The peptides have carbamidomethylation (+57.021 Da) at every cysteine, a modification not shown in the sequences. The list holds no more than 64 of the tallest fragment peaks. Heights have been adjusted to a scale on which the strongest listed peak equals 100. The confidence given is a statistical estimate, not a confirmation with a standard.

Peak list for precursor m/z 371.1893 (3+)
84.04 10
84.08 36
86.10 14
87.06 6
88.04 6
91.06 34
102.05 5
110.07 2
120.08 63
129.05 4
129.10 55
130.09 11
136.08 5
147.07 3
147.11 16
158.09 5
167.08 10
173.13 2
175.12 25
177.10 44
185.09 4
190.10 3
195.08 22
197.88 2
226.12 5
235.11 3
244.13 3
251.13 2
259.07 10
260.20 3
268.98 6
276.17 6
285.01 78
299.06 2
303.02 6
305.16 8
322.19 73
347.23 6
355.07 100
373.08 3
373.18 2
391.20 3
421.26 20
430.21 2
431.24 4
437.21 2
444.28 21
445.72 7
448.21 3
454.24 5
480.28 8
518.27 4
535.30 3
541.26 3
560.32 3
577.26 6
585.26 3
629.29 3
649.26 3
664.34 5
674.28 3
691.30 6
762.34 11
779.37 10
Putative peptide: GFKDENVFR, secure
Modifications: none | Molecular formula: C50H74N14O15 | Mass error: +0.2 ppm | Share of listed intensity explained: 44% | Taxon: Sordaria macrospora | Observed mass: 1110.546 Da | Cleavage: one end was not made by the enzyme | Residues whose order the peaks leave open: G1-F2
Peak annotations: y1 at 175.12; y2 at 322.19; y3 at 421.26; y4 at 535.30; y5 at 664.34; y6 at 779.37; y7^2 at 454.24; b4 at 448.21; b5 at 577.26; b6 at 691.30; y1-17 at 158.09; y2-17 at 305.16; y4-17 at 518.27; y6-17 at 762.34; y7-17^2 at 445.72; b4-18 at 430.21; b6-17 at 674.28; a2 at 177.10; internal FKD at 391.20; imm E-18 at 84.04; imm K-17 at 84.08; imm N at 87.06; imm D at 88.04; imm E at 102.05; imm F at 120.08

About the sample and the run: Organism of origin: Sordaria macrospora. Experimental condition: strain: R19027 (wild type); genotype: wild type; genome: PRJNA391581; material: mycelium; time: 7 days; medium: BMM liquid medium; method: trypsin digestion, pH 8. The proteins had been digested by trypsin.